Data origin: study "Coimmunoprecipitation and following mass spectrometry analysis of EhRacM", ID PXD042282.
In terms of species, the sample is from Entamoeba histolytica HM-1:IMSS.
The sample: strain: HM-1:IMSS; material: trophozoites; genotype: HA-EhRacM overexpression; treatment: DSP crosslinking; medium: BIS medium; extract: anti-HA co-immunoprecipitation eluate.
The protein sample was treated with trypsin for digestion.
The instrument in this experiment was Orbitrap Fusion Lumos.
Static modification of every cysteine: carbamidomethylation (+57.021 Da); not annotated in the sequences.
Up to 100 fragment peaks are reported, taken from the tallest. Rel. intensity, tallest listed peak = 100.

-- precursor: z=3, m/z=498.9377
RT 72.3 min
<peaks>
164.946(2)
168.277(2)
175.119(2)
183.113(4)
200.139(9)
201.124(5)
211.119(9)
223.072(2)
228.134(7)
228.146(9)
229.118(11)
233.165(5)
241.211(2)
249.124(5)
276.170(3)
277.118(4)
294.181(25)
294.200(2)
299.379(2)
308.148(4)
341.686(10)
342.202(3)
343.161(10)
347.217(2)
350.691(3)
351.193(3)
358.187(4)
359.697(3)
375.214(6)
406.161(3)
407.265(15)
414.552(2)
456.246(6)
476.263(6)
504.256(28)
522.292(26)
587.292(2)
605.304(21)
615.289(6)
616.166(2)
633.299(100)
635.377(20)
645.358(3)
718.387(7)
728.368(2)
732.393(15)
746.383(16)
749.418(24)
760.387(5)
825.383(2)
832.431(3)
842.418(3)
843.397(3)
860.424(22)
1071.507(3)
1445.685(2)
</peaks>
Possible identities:
* ARFEEINIDLFK (possible, 50%)
* ARFEELNIDLFK (possible, 50%)
I/L variants: identical fragment masses.
Measured neutral mass: 1493.791 Da
Identified fragments under the best match:
- IN-CO internal, 200.14
- ID-CO internal, 201.12
- b2-NH3, 211.12
- IN internal, 228.13
- b2, 228.15
- ID internal, 229.12
- FE-CO internal, 249.12
- y2-H2O, 276.17
- FE internal, 277.12
- y2, 294.18
- b5-H2O^2, 308.15
- IDL internal, 342.20
- NID internal, 343.16
- a3, 347.22
- b3-NH3, 358.19
- b3, 375.21
- FEE internal, 406.16
- y3, 407.27
- INID internal, 456.25
- a4, 476.26
- b4, 504.26
- y4, 522.29
- a5, 605.30
- b5-H2O, 615.29
- b5, 633.30
- y5, 635.38
- a6, 718.39
- b6-H2O, 728.37
- y6-NH3, 732.39
- b6, 746.38
- y6, 749.42
- a7, 832.43
- b7-H2O, 842.42
- b7-NH3, 843.40
- b7, 860.42
- b9-NH3, 1071.51